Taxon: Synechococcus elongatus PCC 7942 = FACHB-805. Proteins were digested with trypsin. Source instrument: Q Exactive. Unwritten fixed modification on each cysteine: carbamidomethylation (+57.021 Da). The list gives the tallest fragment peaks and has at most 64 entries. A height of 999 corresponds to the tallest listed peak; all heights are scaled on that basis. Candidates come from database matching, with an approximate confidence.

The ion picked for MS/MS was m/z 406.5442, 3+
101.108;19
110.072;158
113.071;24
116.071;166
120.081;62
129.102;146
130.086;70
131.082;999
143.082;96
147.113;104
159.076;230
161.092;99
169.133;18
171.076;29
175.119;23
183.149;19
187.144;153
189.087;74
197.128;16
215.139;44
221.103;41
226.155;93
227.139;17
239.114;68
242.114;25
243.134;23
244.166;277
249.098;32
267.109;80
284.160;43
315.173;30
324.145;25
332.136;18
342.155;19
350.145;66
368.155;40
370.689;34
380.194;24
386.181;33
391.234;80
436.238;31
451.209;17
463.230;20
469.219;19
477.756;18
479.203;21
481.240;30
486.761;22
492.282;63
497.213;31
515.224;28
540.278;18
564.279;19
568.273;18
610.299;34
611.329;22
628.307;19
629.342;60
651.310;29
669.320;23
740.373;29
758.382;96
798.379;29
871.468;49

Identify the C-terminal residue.
Lysine [K].

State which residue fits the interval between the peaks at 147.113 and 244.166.
The difference is 97.053, which corresponds to proline (P), residue mass 97.053.

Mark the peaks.
147.113 → y1 +K
244.166 → y2 +P
391.234 → y3 +F
492.282 → y4 +T
629.342 → y5 +H
315.173 → y5++
758.382 → y6 +E
871.468 → y7 +I
436.238 → y7++
486.761 → y8++ +T
159.076 → b2 +SA
129.102 → y1-H2O
130.086 → y1-NH3
226.155 → y2-H2O
227.139 → y2-NH3
611.329 → y5-H2O
740.373 → y6-H2O
370.689 → y6-H2O++
477.756 → y8-H2O++
131.082 → a2
161.092 → int ST-CO
171.076 → int ST-H2O
187.144 → int TI-CO
189.087 → int ST
197.128 → int TI-H2O
215.139 → int TI
221.103 → int HT-H2O
239.114 → int HT
243.134 → int IE
249.098 → int EH-H2O
267.109 → int EH
350.145 → int EHT-H2O
368.155 → int EHT
380.194 → int IEH
386.181 → int HTF
481.240 → int TIEH
515.224 → int EHTF
101.108 → immonium K
110.072 → immonium H
120.081 → immonium F

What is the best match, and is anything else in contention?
{"SASTIEHTFPK": "firm, 99%"}

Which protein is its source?
Uncharacterized protein (Synpcc7942_0843, Q31PZ5), residues 46 to 56.

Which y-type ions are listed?
y1, y2, y3, y4, y5, y6, y7 and y8.